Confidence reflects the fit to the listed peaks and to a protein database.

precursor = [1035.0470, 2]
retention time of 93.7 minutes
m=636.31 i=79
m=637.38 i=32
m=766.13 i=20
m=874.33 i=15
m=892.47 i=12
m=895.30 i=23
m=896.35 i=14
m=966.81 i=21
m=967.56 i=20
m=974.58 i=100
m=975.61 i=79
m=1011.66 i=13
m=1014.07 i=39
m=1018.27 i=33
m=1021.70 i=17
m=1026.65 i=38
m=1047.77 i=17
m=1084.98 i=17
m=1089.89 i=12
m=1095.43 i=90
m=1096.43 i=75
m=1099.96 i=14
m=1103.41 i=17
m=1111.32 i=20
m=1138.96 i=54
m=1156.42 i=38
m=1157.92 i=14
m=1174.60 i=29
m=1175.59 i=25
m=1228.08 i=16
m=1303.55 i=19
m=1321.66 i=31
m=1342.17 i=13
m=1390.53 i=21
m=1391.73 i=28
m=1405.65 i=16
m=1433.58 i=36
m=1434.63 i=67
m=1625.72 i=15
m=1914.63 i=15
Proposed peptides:
1) (tmt)-SQSFSEAEPQLPPAPVR (confidence 90%)
Chemical formula: C89[13C]4H146N23[15N]O29 | Calculated monoisotopic mass: 2068.0792 Da | Precursor error: +0.1 ppm | Backbone bonds with an ion: 5 of 16 | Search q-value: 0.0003 | Source protein: Tensin-1 (TNS1, Q9HBL0)
Peak identities:
| m/z | ion |
|---|---|
| 636.31 | y6 |
| 637.38 | y6 isotope |
| 895.30 | b6 |
| 896.35 | b6 isotope |
| 974.58 | y9 |
| 975.61 | y9 isotope |
| 1095.43 | b8 |
| 1096.43 | b8 isotope |
| 1103.41 | y10 |
| 1174.60 | y11 |
| 1175.59 | y11 isotope |
| 1303.55 | y12 or b10-17 |
| 1390.53 | y13 |
| 1405.65 | a11 |
| 1433.58 | b11 |

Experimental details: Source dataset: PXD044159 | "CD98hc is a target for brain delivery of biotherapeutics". Sample organism: Homo sapiens. Proteins were proteolysed with trypsin. Setup: Orbitrap Fusion, CID. Fragment tolerance: 0.5 m/z.